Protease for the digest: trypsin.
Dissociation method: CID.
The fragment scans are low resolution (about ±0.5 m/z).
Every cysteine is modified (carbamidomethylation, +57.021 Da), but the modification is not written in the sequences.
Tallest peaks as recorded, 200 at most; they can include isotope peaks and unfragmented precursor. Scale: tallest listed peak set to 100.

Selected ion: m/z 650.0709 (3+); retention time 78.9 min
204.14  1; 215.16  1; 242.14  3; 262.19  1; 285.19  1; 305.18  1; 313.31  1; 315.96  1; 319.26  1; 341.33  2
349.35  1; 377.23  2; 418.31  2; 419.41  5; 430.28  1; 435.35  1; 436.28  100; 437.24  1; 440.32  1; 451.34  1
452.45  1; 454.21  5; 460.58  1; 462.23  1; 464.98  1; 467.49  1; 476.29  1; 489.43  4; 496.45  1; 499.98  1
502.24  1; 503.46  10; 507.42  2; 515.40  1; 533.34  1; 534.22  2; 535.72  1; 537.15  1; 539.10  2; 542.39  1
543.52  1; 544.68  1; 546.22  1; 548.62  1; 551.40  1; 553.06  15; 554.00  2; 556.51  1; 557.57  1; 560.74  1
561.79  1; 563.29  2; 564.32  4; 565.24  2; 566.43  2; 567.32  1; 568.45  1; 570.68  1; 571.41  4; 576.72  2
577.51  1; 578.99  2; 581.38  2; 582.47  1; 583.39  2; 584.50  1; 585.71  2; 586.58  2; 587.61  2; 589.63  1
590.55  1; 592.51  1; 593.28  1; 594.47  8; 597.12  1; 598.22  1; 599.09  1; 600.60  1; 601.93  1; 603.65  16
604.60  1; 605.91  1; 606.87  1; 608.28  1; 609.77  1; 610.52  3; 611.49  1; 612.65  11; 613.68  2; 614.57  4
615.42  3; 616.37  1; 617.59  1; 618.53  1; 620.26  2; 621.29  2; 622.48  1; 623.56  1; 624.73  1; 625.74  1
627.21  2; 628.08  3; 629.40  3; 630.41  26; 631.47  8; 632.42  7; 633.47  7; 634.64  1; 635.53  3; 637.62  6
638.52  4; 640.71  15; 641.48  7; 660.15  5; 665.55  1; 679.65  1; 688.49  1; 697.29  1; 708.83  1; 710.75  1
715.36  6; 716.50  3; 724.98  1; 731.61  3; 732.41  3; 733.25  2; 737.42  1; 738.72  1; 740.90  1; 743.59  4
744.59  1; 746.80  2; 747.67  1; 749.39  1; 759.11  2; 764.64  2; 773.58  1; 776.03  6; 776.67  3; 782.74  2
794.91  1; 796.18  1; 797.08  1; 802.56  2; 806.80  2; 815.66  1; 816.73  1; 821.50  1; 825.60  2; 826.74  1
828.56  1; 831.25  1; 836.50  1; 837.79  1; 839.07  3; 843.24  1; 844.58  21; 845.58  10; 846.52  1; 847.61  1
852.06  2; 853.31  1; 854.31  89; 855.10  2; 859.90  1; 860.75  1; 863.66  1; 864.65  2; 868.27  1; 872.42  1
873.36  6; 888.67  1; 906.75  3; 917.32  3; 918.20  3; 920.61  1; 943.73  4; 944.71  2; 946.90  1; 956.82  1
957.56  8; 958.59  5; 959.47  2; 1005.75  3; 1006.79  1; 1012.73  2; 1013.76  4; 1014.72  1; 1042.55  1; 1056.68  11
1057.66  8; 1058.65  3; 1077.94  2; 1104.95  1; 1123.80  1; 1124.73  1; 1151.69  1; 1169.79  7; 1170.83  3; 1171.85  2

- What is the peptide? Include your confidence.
  IKGVARPALVVTLPTIDGK
Confidence in the match: high
Competing matches: none

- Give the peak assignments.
  y6 = 630.41 | y8 +TL = 844.58 | y15^2 = 776.03 | y16^2 +V = 825.60 | y17^2 +G = 854.31 | y18^3 +K = 612.65 | b2 +IK = 242.14 | b9 = 906.75 | b10 +V = 1005.75 | b10^2 = 503.46 | b11^2 +V = 553.06 | b12^2 +T = 603.65 | b13^2 +L = 660.15 | y6 iso1 = 631.47 | y8 iso1 = 845.58 | b10 iso1 = 1006.79